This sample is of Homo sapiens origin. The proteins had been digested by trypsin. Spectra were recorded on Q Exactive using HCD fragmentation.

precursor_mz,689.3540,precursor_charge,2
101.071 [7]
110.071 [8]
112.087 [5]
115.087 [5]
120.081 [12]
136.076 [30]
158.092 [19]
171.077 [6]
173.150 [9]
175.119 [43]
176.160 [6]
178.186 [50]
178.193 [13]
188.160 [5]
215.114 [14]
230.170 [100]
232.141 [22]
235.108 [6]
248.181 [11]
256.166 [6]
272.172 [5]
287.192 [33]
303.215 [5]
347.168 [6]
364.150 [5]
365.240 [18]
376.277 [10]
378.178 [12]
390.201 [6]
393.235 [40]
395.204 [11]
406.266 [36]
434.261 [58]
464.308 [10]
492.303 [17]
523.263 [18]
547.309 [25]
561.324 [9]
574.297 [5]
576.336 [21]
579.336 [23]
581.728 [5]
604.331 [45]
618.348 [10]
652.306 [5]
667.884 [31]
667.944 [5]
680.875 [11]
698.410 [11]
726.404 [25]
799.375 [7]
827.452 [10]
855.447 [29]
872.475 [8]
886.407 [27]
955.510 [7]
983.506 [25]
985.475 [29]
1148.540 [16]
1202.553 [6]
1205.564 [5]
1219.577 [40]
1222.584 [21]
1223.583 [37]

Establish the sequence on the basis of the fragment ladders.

The precursor m/z of 689.3540 at charge 2+ translates to a neutral mass of 1376.693 Da.

With water plus a proton (19.018) as the starting point, the y ladder from the C-terminus reads:
y1 175.119: +156.101 = R
y2 232.141: +57.022 = G
y3 395.204: +163.063 = Y
y4 523.263: +128.059 = Q
y5 652.306: +129.043 = E
y6 799.375: +147.069 = F
y7 886.407: +87.032 = S
y8 985.475: +99.068 = V
Gap between the last y ion and the whole peptide (MH+): 392.23 = Y with the terminal +229.16

The b-ion series, read from the N-terminus, with a start of 1.007 (one proton):
b1 393.235: +392.228 = Y with the terminal +229.16
b2 492.303: +99.068 = V
b3 579.336: +87.033 = S
b4 726.404: +147.068 = F
b5 855.447: +129.043 = E
b6 983.506: +128.059 = Q
From: last b ion; to: whole peptide (MH+ - H2O); difference: 376.18 = a gap, left open

The match is the peptide [+229.1629]-YVSFEQYGR. Its calculated mass is 1376.693 Da.

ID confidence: confident, 99%
Assignments:
230.170	cleaved tag
175.119	y1
393.235	b1
136.076	imm. Y
985.475	y8
855.447	b5
886.407	y7
726.404	b4
983.506	b6
579.336	b3
232.141	y2
158.092	y1-NH3
365.240	a1
523.263	y4
492.303	b2
215.114	y2-NH3
120.081	imm. F
378.178	y3-NH3
698.410	a4
395.204	y3
827.452	a5
464.308	a2
561.324	b3-H2O
955.510	a6
799.375	y6
101.071	imm. Q
364.150	int(SFE)
652.306	y5
112.087	imm. R-NH3